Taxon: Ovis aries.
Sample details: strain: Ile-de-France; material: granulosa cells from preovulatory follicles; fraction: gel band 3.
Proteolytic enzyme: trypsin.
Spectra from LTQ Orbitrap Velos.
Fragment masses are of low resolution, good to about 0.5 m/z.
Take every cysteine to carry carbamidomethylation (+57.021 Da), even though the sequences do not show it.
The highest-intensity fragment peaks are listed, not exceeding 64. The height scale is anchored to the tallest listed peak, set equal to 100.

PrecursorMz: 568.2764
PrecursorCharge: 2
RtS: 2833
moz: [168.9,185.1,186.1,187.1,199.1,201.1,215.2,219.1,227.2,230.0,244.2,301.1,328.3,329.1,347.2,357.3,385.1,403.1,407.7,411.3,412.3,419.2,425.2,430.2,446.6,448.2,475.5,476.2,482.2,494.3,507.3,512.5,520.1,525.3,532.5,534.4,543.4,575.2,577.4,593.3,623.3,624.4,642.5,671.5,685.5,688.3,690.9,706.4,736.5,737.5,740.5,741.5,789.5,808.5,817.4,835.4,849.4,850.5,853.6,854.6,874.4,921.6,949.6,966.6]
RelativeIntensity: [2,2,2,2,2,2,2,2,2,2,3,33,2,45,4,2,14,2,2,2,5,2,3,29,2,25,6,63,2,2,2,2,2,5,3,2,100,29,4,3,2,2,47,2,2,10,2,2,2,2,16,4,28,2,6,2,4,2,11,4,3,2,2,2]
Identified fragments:
| m/z | ion |
|---|---|
| 244.2 | y2 +PK |
| 301.1 | y3 +G |
| 430.2 | y4 +E |
| 543.4 | y5 +L |
| 642.5 | y6 +V |
| 789.5 | y7 +F |
| 475.5 | y8^2+ +C |
| 347.2 | b3 +EGC |
| 494.3 | b4 +F |
| 593.3 | b5 +V |
| 706.4 | b6 +L |
| 835.4 | b7 +E |
| 227.2 | y2-17 |
| 412.3 | y4-18 |
| 525.3 | y5-18 |
| 329.1 | b3-18 |
| 476.2 | b4-18 |
| 575.2 | b5-18 |
| 688.3 | b6-18 |
| 817.4 | b7-18 |
| 874.4 | b8-18 |
Rank 1: EGCFVLEGPK, 99%
Elemental formula: C50H78N12O16S
Calculated mass: 1134.5379 Da
Precursor mass error: +0.3 ppm
Explained intensity: 74%
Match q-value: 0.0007
Observed mass: 1134.538 Da
Order not fixed by the main ion series: E1-G2, P9-K10